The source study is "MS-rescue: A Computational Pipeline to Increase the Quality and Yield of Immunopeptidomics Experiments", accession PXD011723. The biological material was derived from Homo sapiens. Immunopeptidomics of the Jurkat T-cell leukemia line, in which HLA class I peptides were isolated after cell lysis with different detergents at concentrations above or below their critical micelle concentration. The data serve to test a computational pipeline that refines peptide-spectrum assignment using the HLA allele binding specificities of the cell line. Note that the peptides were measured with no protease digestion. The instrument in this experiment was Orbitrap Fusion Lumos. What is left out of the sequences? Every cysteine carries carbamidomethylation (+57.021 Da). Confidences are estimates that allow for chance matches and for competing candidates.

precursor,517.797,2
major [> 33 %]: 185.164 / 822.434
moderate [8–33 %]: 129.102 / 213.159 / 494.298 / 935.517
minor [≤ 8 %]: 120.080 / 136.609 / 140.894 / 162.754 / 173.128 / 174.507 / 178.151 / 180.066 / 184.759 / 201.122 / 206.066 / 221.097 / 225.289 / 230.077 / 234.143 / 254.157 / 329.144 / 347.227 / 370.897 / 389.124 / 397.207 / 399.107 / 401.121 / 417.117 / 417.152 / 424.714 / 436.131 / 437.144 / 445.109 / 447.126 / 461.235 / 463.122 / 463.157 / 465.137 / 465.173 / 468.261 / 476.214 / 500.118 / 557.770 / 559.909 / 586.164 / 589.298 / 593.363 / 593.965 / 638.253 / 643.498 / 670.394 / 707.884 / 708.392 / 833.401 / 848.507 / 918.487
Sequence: VLNDVFLSK
Confidence in the match: secure, 99%
Modifications: none; Chemical formula: C48H79N11O14; Intensity explained: 70%; Bond coverage: 7 of 8; Protein's organism: Homo sapiens
Peak assignments: 822.43 y7, 185.16 a2, 935.52 y8, 213.16 b2, 494.30 y4, 129.10 y1-H2O, 708.39 y6, 593.36 y5, 347.23 y3, 234.14 y2, 476.21 internal-NDVF, 329.14 internal-NDV, 918.49 y8-NH3, 201.12 internal-LS, 468.26 y8²⁺, 173.13 internal-LS-CO, 230.08 internal-ND, 120.08 imm(F)